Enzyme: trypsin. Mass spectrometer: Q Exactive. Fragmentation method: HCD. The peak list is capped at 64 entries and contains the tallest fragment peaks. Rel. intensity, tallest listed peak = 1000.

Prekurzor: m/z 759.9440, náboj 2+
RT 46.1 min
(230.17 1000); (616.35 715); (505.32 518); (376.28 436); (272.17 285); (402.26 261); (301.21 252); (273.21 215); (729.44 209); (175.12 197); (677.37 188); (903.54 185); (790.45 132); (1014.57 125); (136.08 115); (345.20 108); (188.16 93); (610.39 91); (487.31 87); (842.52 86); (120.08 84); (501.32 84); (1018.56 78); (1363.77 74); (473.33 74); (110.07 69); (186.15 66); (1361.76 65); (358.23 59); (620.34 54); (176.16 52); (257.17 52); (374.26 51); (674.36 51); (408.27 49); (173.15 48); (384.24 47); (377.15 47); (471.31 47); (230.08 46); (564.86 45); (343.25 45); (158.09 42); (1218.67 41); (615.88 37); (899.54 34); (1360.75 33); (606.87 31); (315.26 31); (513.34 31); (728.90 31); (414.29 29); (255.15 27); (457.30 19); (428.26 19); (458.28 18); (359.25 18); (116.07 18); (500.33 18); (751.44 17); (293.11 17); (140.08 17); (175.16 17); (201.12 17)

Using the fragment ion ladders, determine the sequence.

Precursor m/z 759.9440, charge 2+, neutral mass 1517.873 Da.

y ladder from the C-terminus, baseline water + proton = 19.018:
y1 376.28: +357.26 = K(+229.16)
y2 505.32: +129.04 = E
y3 620.34: +115.02 = D
y4 677.37: +57.03 = G
y5 790.45: +113.08 = L/I
y6 903.54: +113.09 = L/I
y7 1018.56: +115.02 = a mass that would fit D
y9 1218.67: +200.11 = maybe L/I + S, or T + V; order not shown
Interval from the last y ion to the full peptide (MH+): 300.21 = A with the terminal +229.16

The b ions, taken from the N-terminus, build up from a proton (1.007):
b1 301.21: +300.20 = A with the terminal +229.16
b2 402.26: +101.05 = T
b3 501.32: +99.06 = V
b4 616.35: +115.03 = a mass that would fit D
b5 729.44: +113.09 = L/I
b6 842.52: +113.08 = L/I
b7 899.54: +57.02 = G
b8 1014.57: +115.03 = D
How far from the last b ion to MH+ minus water? 486.30 = maybe E + K(+229.16); order not shown

Partial sequence: [TMT6plex]-ATV{115.03}LLGDEK[TMT6plex]. L = Leu or Ile.

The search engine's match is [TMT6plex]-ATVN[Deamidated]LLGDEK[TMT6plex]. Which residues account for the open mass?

The gap of 115.03 is N[Deamidated], calculated 115.027.
Calculated mass 1517.871 Da; observed 1517.873 Da.

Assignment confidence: 99%
Assignments: 230.17 (tag ion); 616.35 (b4); 505.32 (y2); 376.28 (y1); 402.26 (b2); 301.21 (b1); 273.21 (a1); 729.44 (b5); 677.37 (y4); 903.54 (y6); 790.45 (y5); 1014.57 (b8); 487.31 (y2-H2O); 842.52 (b6); 501.32 (b3); 1018.56 (y7); 473.33 (a3); 620.34 (y3); 374.26 (a2); 384.24 (b2-H2O); 1218.67 (y9); 899.54 (b7); 359.25 (y1-NH3); 201.12 (internal TV)